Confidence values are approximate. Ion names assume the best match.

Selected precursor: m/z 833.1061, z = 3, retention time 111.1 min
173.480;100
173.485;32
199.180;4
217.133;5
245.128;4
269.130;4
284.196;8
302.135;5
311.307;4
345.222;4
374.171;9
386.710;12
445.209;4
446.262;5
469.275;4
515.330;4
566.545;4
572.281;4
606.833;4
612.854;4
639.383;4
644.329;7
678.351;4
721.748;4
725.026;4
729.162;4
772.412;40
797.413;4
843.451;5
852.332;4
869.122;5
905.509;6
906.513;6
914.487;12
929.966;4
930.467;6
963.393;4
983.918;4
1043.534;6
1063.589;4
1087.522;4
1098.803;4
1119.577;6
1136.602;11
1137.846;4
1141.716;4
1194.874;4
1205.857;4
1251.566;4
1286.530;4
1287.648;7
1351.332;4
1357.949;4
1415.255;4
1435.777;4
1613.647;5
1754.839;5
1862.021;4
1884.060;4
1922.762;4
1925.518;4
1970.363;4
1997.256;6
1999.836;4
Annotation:
- 345.222: y3
- 515.330: y5
- 772.412: y7
- 386.710: y7 2+
- 843.451: y8
- 914.487: y9
- 1043.534: y10
- 1287.648: y12
- 644.329: y12 2+
- 929.966: y18 2+
- 284.196: b3
- 639.383: b6
- 1063.589: b11
- 374.171: internal-PFE
- 445.209: internal-PFEA
- 469.275: internal-LINQ
- 572.281: internal-PAAGQF
- 930.467: y18 2+ M+1
Leading candidate: GLLINQPAAGQFPFEAAPC[Carbamidomethyl]VAAVR
Reliability: 90%
PTMs: carbamidomethylation on C19
Monoisotopic mass: 2496.2947 Da
Precursor error: +0.7 ppm
Share of listed intensity explained: 31%
From protein: Flagellar associated protein (CHLRE_11g467531v5, A0A2K3D764)
Protein positions: 246-269

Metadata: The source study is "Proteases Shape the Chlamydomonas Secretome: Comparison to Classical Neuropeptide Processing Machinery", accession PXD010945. Organism of origin: Chlamydomonas reinhardtii. Sample details: material: soluble secretome of mating gametes; extract: SDS-PAGE gel slice, tryptic digest. Digest: trypsin. Acquisition: HCD on Orbitrap Fusion.